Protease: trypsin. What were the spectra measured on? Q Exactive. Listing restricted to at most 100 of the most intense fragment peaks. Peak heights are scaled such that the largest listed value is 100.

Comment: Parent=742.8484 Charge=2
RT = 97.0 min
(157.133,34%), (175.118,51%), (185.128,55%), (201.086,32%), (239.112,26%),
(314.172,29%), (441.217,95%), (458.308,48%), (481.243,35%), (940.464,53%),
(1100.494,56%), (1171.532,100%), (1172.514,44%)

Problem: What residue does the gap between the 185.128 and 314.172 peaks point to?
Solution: The gap is 129.044, which matches glutamate (E), residue mass 129.043.

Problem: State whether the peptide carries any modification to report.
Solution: Affirmative: carbamidomethylation on C5.

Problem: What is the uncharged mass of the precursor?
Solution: 1483.682 Da, calculated as (m/z − 1.00728) × 2.

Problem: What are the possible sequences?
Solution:
1. LAEAC[Carbamidomethyl]AEWLHER, 99%

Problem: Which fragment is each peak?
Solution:
mz,ion
175.118,y_1
441.217,y_3
940.464,y_7
1100.494,y_8
1171.532,y_9
185.128,b_2
314.172,b_3
157.133,a_2
201.086,AE internal

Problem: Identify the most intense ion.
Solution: The signal at m/z 1171.532 corresponds to y_9, namely the last 9 residues (ACAEWLHER), charge 1+.

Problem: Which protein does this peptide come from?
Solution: Methionine synthase (metH, Q9I2Q2), residues 1103 to 1114.

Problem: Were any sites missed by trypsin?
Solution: No.

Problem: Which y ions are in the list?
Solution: y1, y3, y7, y8 and y9.